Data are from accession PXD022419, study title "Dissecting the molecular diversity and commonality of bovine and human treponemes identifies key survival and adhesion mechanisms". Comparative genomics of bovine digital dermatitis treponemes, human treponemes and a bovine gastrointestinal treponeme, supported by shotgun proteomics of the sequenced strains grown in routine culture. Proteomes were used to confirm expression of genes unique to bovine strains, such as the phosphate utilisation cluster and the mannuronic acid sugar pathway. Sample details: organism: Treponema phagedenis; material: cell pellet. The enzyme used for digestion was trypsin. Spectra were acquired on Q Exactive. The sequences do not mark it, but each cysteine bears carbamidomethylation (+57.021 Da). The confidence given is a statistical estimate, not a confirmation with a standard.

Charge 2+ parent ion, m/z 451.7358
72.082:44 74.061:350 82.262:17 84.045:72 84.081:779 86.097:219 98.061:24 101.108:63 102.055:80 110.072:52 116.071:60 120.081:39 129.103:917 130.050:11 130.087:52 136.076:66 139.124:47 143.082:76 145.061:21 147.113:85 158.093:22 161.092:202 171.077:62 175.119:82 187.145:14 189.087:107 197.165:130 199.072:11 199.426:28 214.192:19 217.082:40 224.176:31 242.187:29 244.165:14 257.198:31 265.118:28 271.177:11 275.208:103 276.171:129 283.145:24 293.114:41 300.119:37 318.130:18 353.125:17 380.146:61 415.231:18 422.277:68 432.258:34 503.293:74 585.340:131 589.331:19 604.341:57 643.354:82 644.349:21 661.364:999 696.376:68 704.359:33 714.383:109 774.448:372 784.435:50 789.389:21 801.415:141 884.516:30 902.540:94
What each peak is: 74.061 = a1, 84.045 = immonium E-H2O, 84.081 = immonium K-NH3, 101.108 = immonium K, 102.055 = immonium E, 120.081 = immonium F, 129.103 = y1-H2O, 130.087 = y1-NH3, 136.076 = immonium Y, 147.113 = y1, 161.092 = a2, 171.077 = b2-H2O, 189.087 = b2, 257.198 = y2-H2O, 275.208 = y2, 300.119 = b3-H2O, 318.130 = b3, 380.146 = SEY internal, 422.277 = y3, 585.340 = y4, 696.376 = y5-H2O, 714.383 = y5, 801.415 = y6
Best match: TSEYFKK (confidence 99%)
Modified residues: none
Elemental formula: C42H63N9O13
Calculated monoisotopic mass: 901.4545 Da
Mass error: +2.8 ppm
Matched intensity: 54%
Backbone bonds with an ion: 6 of 6
Order not shown by the fragments: none